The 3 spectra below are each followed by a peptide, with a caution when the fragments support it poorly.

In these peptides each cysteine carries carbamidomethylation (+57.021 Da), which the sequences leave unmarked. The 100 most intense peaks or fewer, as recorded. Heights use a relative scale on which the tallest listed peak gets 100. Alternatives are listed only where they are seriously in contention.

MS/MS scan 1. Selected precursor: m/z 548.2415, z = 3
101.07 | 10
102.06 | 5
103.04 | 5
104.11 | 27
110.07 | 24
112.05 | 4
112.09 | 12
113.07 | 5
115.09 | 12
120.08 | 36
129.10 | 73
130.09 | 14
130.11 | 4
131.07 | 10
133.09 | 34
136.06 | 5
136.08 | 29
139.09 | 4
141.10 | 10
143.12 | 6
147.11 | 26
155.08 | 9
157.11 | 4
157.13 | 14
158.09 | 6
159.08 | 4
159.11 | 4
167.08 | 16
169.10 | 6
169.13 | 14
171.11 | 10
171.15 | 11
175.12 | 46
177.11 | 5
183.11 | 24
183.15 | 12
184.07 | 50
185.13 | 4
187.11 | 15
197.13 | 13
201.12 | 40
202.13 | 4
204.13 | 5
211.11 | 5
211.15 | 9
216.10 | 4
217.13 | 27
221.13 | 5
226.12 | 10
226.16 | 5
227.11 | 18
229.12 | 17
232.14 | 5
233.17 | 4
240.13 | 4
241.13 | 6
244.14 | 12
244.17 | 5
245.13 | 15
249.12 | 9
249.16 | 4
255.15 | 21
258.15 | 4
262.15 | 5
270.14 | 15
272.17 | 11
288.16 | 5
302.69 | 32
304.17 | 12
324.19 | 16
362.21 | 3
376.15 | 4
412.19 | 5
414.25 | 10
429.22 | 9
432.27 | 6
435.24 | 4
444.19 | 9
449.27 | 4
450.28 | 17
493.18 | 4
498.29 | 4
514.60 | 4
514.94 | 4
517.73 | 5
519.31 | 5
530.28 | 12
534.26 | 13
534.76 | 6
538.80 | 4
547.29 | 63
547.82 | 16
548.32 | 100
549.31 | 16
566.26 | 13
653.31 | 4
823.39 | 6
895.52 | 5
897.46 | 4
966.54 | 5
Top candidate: EVLAPFSM[+15.9949]SHT[+79.9663]NGR isolated at M+1
P(correct): 75%
Close rivals: EVLAPFSM[+15.9949]S[+79.9663]HTNGR isolated at M+1 - 15%
Same sequence; the site is what is uncertain.
Ion assignments, assuming the first:
175.12 y1
232.14 y2
376.15 y6 2+
493.18 y8 2+
229.12 b2
157.11 y1-H2O
158.09 y1-NH3
429.22 y4-H3PO4
653.31 y6-H3PO4
444.19 y8-H3PO4 2+
517.73 y9-H3PO4 2+
566.26 y10-H3PO4 2+
211.11 b2-H2O
324.19 b3-H2O
102.06 a1
201.12 a2
110.07 imm. H
112.09 imm. R-NH3
120.08 imm. F
202.13 a2 isotope

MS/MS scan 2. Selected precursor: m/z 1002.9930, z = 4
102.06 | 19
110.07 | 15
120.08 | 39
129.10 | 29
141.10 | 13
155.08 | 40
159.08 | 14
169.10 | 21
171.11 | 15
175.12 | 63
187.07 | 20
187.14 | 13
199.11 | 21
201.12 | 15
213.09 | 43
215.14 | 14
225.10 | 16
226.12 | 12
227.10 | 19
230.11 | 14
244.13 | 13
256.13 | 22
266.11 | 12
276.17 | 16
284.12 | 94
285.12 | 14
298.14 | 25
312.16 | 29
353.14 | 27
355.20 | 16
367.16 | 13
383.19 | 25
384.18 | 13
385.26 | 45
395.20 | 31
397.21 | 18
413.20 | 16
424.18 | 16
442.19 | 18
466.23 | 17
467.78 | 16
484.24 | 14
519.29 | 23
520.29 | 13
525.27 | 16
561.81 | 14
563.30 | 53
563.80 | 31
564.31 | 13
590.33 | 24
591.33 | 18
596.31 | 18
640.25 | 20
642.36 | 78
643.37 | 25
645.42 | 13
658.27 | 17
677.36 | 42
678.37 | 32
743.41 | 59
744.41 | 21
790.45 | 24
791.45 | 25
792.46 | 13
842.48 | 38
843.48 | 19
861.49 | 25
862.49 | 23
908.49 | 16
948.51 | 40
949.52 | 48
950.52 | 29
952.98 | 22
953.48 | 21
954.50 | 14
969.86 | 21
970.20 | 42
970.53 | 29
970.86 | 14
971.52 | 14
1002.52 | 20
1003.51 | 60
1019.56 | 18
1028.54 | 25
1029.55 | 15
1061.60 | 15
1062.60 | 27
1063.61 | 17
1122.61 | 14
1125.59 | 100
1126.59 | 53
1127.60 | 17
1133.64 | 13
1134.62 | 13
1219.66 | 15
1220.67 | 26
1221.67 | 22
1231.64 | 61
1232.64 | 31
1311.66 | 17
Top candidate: FKS[+79.9663]TVEEITPEGTTSTPTIAPDVTLGEPGEVTPEQLR isolated at M+2
P(correct): 45%
Close rivals: FKST[+79.9663]VEEITPEGTTSTPTIAPDVTLGEPGEVTPEQLR isolated at M+2 - 30%; FKSTVEEIT[+79.9663]PEGTTSTPTIAPDVTLGEPGEVTPEQLR isolated at M+2 - 10%
Same sequence; the site is what is uncertain.
Ion assignments, assuming the first:
175.12 y1
642.36 y5
743.41 y6
842.48 y7
971.52 y8
1028.54 y9
1125.59 y10
563.30 y10 2+
1311.66 y12
276.17 b2
266.11 PEG-H2O internal
284.12 PEG internal
312.16 PDV internal
397.21 IAPD internal
413.20 PDVT internal
484.24 PGEVT internal
102.06 imm. E
120.08 imm. F
563.80 y10 2+ isotope
564.31 y10 2+ 2nd isotope
643.37 y5 isotope
744.41 y6 isotope
843.48 y7 isotope
1029.55 y9 isotope
1126.59 y10 isotope
1127.60 y10 2nd isotope

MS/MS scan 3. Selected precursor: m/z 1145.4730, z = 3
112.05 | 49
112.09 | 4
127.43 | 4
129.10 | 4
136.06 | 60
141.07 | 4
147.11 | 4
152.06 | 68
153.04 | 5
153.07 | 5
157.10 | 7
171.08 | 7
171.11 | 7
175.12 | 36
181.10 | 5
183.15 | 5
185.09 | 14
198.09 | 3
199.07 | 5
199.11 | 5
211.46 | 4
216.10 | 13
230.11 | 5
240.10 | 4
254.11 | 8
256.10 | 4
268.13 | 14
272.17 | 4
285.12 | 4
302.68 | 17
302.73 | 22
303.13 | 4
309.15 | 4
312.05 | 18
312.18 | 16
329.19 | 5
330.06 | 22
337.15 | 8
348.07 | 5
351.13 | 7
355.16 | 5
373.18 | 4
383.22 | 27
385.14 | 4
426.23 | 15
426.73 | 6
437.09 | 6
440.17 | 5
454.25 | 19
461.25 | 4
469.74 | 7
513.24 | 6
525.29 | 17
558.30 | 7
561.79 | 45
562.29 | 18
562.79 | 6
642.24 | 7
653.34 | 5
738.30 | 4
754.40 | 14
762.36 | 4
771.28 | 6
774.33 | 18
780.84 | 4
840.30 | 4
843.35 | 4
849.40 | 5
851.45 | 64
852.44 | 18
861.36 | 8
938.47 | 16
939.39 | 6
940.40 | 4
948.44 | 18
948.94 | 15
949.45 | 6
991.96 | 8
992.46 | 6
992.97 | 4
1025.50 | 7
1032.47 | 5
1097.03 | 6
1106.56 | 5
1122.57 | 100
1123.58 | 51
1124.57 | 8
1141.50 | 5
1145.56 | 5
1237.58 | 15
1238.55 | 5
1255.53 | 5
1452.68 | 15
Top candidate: QSST[+79.9663]ASDES[+79.9663]VEAVSPTSSAGGTDPSSPTQAAAHR isolated at M+1
P(correct): 15%
Close rivals: QSS[+79.9663]TASDES[+79.9663]VEAVSPTSSAGGTDPSSPTQAAAHR isolated at M+1 - 10%; QSSTAS[+79.9663]DES[+79.9663]VEAVSPTSSAGGTDPSSPTQAAAHR isolated at M+1 - 10%; QSST[+79.9663]ASDESVEAVS[+79.9663]PTSSAGGTDPSSPTQAAAHR isolated at M+1 - 10%
Same sequence; the site is what is uncertain.
Ion assignments, assuming the first:
175.12 y1
312.18 y2
383.22 y3
454.25 y4
525.29 y5
653.34 y6
754.40 y7
851.45 y8
426.23 y8 2+
938.47 y9
469.74 y9 2+
1025.50 y10
1122.57 y11
561.79 y11 2+
1237.58 y12
1452.68 y15
762.36 y16 2+
849.40 y18 2+
948.44 y20 2+
991.96 y21 2+
216.10 b2
303.13 b3
1032.47 y22-H2O 2+
198.09 b2-H2O
199.07 b2-NH3
285.12 b3-H2O
157.10 SP-CO internal
171.11 AV internal
181.10 PT-H2O internal
185.09 SP internal
199.11 PT internal
230.11 TQ internal
112.09 imm. R-NH3
426.73 y8 2+ isotope
562.29 y11 2+ isotope
562.79 y11 2+ 2nd isotope
948.94 y20 2+ isotope
949.45 y20 2+ 2nd isotope
992.46 y21 2+ isotope
992.97 y21 2+ 2nd isotope
1123.58 y11 isotope

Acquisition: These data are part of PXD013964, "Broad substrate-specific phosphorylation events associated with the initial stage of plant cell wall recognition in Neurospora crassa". The sample is from Neurospora crassa. Protease for the digest: trypsin. Measurements were performed with Q Exactive as the instrument.